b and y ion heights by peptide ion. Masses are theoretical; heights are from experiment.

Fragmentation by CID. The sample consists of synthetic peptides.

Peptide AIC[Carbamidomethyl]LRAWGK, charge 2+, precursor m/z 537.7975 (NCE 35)
445.737 100 y7++, 890.466 65 y7, 871.461 35 b7, 730.436 28 y6, 502.279 24 y8++, 928.482 21 b8, 617.352 16 y5, 685.381 12 b6, 204.134 11 y2, 614.344 10 b5,
345.159 10 b3, 390.214 9 y3, 461.251 9 y4, 185.128 5 b2, 464.745 4 b8++, 458.243 1 b4, 365.722 1 y6++, 1003.551 1 y8, 307.676 1 b5++, 309.180 1 y5++,
343.194 1 b6++, 231.129 1 y4++

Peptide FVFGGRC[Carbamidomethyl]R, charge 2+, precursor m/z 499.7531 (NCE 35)
376.685 100 y6++, 491.251 81 y3, 752.362 44 y6, 247.144 41 b2, 426.219 31 y7++, 605.294 22 y5, 335.150 19 y2, 824.387 16 b7, 664.357 16 b6, 175.119 11 y1,
303.150 11 y5++, 548.272 6 y4, 451.234 3 b4, 851.430 3 y7, 394.213 3 b3, 274.640 2 y4++, 332.682 1 b6++, 508.255 1 b5

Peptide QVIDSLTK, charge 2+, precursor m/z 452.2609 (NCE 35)
563.304 100 y5, 338.697 64 y6++, 676.388 49 y6, 248.160 19 y2, 361.245 10 y3, 228.134 8 b2, 147.113 6 y1, 341.218 2 b3, 775.456 1 y7, 757.409 1 b7,
388.232 1 y7++, 448.277 1 y4, 456.245 1 b4, 656.361 1 b6, 543.277 1 b5, 282.155 1 y5++, 224.642 1 y4++

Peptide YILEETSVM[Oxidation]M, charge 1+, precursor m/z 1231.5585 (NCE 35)
935.472 100 b8, 1082.507 85 b9, 955.411 42 y8, 836.404 35 b7, 584.242 29 y5, 749.372 27 b6, 842.327 18 y7, 713.284 18 y6, 648.324 16 b5, 519.281 5 b4,
1068.495 2 y9, 396.162 2 y3, 483.194 2 y4, 390.239 2 b3

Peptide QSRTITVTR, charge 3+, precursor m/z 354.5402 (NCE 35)
476.283 100 y4, 375.235 71 y3, 276.167 59 y2, 238.645 42 y4++, 467.277 26 y8++, 293.669 24 b5++, 175.119 11 y1, 344.193 11 b6++, 423.761 11 y7++, 188.121 9 y3++,
444.251 9 b8++, 345.711 8 y6++, 586.331 7 b5, 473.247 7 b4, 393.727 6 b7++, 589.367 3 y5, 295.187 2 y5++, 372.199 2 b3, 237.127 2 b4++, 216.098 2 b2,
186.603 2 b3++, 687.378 1 b6, 690.414 1 y6, 138.587 1 y2++

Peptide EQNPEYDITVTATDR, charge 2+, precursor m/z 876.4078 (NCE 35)
563.278 100 y5, 763.394 57 y7, 1154.569 51 y10, 991.505 49 y9, 1380.664 33 y12, 662.347 32 y6, 747.857 31 y13++, 462.231 21 y4, 690.836 18 y12++, 989.421 18 b8,
391.194 16 y3, 1494.707 14 y13, 1189.537 14 b10, 761.310 12 b6, 1290.585 5 b11, 598.247 5 b5, 372.151 5 b3, 1090.469 4 b9, 1577.697 3 b14, 1283.611 2 y11,
1361.622 2 b12, 290.146 2 y2, 469.204 2 b4, 258.108 1 b2, 496.256 1 y9++, 382.201 1 y7++, 1462.670 1 b13

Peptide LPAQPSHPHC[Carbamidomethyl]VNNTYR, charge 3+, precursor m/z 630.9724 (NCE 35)
741.339 100 y12++, 840.887 61 y14++, 580.767 48 y9++, 731.383 20 b7, 889.413 17 y15++, 926.415 9 y7, 532.241 9 y8++, 410.240 9 b4, 483.251 6 b9++, 805.368 5 y13++,
766.384 5 y6, 563.267 4 b10++, 667.316 3 y5, 1160.527 3 y9, 649.296 3 y10++, 211.144 3 b2, 692.812 2 y11++, 282.181 2 b3, 777.368 2 b14++, 1063.474 2 y8,
553.273 2 y4, 858.899 2 b15++, 669.822 1 b12++, 463.711 1 y7++, 828.436 1 b8, 507.293 1 b5, 366.195 1 b7++, 383.696 1 y6++, 965.495 1 b9, 439.230 1 y3,
338.182 1 y2, 277.140 1 y4++, 1481.670 1 y12, 334.162 1 y5++

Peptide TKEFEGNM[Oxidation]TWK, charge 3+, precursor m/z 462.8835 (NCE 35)
376.673 100 y6++, 318.155 78 b5++, 434.240 76 y3, 752.340 74 y6, 581.275 67 y4, 635.304 64 b5, 579.250 40 y9++, 506.261 38 b4, 333.192 37 y2, 230.150 33 b2,
348.163 33 y5++, 695.318 29 y5, 620.769 27 b10++, 477.205 26 b8++, 403.688 22 b7++, 643.298 22 y10++, 359.193 21 b3, 291.141 20 y4++, 147.113 19 y1, 346.666 19 b6++,
692.325 18 b6, 514.729 14 y8++, 527.729 14 b9++, 806.368 7 b7, 253.634 3 b4++, 881.382 3 y7, 1054.451 1 b9, 953.403 1 b8, 167.100 1 y2++